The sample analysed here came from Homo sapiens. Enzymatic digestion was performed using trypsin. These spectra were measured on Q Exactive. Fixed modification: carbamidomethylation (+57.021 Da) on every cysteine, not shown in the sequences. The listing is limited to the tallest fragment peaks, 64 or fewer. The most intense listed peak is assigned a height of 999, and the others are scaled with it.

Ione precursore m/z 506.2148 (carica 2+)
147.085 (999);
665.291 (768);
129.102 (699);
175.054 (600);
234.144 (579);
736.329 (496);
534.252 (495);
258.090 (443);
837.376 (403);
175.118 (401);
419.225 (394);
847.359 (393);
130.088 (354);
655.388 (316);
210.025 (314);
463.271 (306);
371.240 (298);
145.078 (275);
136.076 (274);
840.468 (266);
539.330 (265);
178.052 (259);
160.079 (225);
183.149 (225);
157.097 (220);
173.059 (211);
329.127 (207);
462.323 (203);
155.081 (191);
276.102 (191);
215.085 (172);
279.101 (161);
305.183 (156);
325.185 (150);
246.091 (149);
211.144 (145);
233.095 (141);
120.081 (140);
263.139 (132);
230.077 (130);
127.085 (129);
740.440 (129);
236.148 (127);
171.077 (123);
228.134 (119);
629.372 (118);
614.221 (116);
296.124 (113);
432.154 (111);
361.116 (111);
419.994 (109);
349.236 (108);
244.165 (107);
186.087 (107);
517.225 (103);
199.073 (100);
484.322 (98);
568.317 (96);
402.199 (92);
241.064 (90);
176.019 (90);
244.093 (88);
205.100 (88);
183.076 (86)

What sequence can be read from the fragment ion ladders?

Precursor (2+) at m/z 506.2148: neutral mass 1010.415 Da.

From a start of water plus a proton (19.018), the y ions read from the C-terminal end:
y2 234.144: +215.126 = a gap that fits K + S (order open)
y3 305.183: +71.039 = A
y4 419.225: +114.042 = N
y5 534.252: +115.027 = D
y6 665.291: +131.039 = M
y7 736.329: +71.038 = A
y8 837.376: +101.047 = T
Step from the final y ion to the whole peptide (MH+): 174.05 = maybe S + S

b series, read from the N-terminus, beginning at a proton (1.007):
b 175.054: +174.047 = maybe S + S
b 276.102: +101.048 = T

From these steps alone: (174.047 Da)TAMDNA(215.126 Da).

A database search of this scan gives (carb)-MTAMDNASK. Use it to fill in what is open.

(carb)-M accounts for the 174.047 gap (calc. 174.046).
SK accounts for the 215.126 gap (calc. 215.127).
Total: 1010.416 Da calculated, 1010.415 Da from the precursor.

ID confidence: 90%
Annotation:
| m/z | ion |
|---|---|
| 129.10 | y1-H2O |
| 130.09 | y1-NH3 |
| 175.05 | b1 |
| 234.14 | y2 |
| 258.09 | b2-H2O |
| 276.10 | b2 |
| 305.18 | y3 |
| 329.13 | b3-H2O |
| 361.12 | int. MDN |
| 402.20 | y4-NH3 |
| 419.23 | y4 |
| 432.15 | int. AMDN |
| 517.23 | y5-NH3 |
| 534.25 | y5 |
| 665.29 | y6 |
| 736.33 | y7 |
| 837.38 | y8 |